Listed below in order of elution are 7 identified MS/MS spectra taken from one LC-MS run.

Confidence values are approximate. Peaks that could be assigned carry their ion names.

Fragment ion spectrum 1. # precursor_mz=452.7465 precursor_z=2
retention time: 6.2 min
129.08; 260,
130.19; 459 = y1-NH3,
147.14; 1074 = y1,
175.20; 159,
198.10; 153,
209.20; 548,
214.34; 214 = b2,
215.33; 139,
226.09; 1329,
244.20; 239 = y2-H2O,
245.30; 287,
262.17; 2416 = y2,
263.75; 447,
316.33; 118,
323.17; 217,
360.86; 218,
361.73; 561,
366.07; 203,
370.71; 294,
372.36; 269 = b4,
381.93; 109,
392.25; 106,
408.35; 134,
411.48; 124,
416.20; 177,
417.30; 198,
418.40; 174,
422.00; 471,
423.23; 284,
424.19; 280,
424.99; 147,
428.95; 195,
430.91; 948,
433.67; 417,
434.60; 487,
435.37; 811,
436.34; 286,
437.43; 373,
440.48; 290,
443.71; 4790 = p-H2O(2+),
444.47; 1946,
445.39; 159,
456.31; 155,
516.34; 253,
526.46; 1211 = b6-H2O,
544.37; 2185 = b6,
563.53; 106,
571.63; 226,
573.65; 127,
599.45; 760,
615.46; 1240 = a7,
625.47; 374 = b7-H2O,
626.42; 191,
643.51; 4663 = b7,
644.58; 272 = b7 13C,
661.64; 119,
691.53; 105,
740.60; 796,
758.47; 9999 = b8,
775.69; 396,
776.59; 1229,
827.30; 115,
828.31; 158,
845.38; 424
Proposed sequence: RGGTATVDK 0.99
Formula: C36H65N13O14 | Theoretical neutral mass: 903.4774 Da | Bond coverage: 5 of 8 | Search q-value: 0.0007

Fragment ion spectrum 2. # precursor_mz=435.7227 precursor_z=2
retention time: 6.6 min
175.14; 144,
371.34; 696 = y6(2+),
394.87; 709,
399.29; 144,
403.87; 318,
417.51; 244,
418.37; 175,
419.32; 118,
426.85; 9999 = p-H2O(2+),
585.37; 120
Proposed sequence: EGVYM(ox)KK 0.90
Formula: C38H63N9O12S | Theoretical neutral mass: 869.4317 Da | Bond coverage: 1 of 6 | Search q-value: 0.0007 | Taxon: Bacteroides thetaiotaomicron

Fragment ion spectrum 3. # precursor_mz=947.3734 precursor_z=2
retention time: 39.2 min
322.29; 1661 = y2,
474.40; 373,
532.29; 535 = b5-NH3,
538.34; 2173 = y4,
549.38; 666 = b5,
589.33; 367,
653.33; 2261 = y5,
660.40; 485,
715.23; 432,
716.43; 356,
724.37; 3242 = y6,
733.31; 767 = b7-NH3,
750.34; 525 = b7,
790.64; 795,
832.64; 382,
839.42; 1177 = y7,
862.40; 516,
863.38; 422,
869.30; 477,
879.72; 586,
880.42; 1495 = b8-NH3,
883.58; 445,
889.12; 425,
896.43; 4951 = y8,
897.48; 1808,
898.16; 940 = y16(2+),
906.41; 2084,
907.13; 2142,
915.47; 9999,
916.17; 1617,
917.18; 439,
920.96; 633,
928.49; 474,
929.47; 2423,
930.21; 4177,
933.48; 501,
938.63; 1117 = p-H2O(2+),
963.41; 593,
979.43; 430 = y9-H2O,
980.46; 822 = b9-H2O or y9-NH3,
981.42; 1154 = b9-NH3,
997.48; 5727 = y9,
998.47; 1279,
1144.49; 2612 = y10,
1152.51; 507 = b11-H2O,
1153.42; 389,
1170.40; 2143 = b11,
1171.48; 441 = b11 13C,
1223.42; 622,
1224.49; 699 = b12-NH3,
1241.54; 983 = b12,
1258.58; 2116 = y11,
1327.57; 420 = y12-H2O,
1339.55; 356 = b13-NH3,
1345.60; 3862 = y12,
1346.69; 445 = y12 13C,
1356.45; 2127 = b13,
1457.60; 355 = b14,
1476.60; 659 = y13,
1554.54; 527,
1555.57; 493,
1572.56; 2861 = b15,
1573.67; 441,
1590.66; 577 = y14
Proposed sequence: VGM(ox)NMSNFTGDADTDM(ox)R 0.98
Formula: C73H116N22O31S3 | Theoretical neutral mass: 1892.7339 Da | Bond coverage: 14 of 16 | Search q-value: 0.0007

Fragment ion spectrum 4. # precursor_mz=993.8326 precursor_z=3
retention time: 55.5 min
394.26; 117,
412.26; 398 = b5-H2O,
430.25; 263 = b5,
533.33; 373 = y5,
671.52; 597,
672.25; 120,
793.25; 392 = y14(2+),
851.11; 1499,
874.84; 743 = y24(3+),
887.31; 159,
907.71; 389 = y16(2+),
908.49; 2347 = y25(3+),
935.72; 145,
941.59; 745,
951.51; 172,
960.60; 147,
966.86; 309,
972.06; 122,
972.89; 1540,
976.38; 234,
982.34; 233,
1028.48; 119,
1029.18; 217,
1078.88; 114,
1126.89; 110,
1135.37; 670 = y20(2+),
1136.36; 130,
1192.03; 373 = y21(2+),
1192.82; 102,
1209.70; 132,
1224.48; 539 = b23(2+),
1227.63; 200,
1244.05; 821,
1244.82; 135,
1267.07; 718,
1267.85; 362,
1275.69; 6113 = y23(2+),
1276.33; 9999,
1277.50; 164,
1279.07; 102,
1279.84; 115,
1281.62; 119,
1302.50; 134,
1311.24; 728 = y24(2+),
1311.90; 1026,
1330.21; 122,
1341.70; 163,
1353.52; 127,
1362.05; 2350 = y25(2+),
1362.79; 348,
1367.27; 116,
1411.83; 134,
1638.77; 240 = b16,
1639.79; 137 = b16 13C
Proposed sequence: TGVTAPAINVIENDKDYKVEM(ox)AAPGMTK 0.85
Formula: C128H211N33O44S2 | Theoretical neutral mass: 2978.4729 Da | Bond coverage: 9 of 27 | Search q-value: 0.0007 | Taxon: Bacteroides thetaiotaomicron

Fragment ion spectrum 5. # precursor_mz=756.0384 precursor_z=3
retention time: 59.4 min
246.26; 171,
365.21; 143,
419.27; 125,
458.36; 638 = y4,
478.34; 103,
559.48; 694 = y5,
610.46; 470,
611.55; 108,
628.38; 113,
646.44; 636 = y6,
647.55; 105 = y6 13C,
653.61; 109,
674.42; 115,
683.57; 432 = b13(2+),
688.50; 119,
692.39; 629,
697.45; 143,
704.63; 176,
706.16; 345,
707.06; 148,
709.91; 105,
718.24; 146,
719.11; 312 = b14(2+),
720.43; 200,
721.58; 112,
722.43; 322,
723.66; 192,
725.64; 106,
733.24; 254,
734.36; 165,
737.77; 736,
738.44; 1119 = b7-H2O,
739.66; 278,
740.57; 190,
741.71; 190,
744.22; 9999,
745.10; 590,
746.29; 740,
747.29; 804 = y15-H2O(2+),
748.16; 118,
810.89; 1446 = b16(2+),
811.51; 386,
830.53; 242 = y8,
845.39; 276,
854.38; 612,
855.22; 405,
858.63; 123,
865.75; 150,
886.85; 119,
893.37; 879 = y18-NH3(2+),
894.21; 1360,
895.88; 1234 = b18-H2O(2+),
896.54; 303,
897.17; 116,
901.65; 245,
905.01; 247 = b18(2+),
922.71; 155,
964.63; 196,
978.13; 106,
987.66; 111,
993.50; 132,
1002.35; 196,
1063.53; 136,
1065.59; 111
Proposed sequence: VDSYGSM(ox)VPISNVAALSTPDAR 0.90
Formula: C96H156N26O35S | Theoretical neutral mass: 2265.0947 Da | Bond coverage: 5 of 21 | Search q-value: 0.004 | Taxon: Bacteroides thetaiotaomicron

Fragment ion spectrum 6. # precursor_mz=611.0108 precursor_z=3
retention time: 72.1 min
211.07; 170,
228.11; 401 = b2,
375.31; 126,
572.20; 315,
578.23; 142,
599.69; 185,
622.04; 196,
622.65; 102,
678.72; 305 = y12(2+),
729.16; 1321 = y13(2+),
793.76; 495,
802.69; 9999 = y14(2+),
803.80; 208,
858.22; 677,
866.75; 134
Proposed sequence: VQFTLPVGTELEKLEK 0.90
Formula: C84H139N19O26 | Theoretical neutral mass: 1830.0139 Da | Bond coverage: 3 of 15 | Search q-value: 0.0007 | Taxon: Bacteroides thetaiotaomicron

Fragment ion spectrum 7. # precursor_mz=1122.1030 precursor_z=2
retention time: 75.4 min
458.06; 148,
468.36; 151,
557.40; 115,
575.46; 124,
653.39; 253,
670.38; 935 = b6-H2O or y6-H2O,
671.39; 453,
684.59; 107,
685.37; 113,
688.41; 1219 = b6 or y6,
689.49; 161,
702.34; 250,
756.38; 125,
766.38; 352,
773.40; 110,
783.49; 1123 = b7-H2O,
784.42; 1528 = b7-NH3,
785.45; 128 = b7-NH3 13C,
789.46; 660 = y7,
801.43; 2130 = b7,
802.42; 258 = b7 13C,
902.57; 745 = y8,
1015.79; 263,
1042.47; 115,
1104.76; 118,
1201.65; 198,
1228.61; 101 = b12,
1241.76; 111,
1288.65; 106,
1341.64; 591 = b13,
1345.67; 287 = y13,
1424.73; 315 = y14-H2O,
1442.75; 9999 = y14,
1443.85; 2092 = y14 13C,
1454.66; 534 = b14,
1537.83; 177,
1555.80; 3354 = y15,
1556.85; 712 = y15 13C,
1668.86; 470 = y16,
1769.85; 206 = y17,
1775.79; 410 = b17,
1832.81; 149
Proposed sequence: IVNFTIIPGSDAIITGYGTYK 0.99
Formula: C105H163N23O31 | Theoretical neutral mass: 2242.1885 Da | Bond coverage: 9 of 20 | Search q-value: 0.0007

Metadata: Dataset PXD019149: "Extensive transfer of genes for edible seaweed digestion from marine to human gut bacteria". Material from Bacteroides thetaiotaomicron was analysed. Recorded for this sample: strain: 3731. Protease for the digest: trypsin. Instrument: LTQ Orbitrap Classic; fragmentation: CID. Fragment m/z values are accurate only to about 0.5.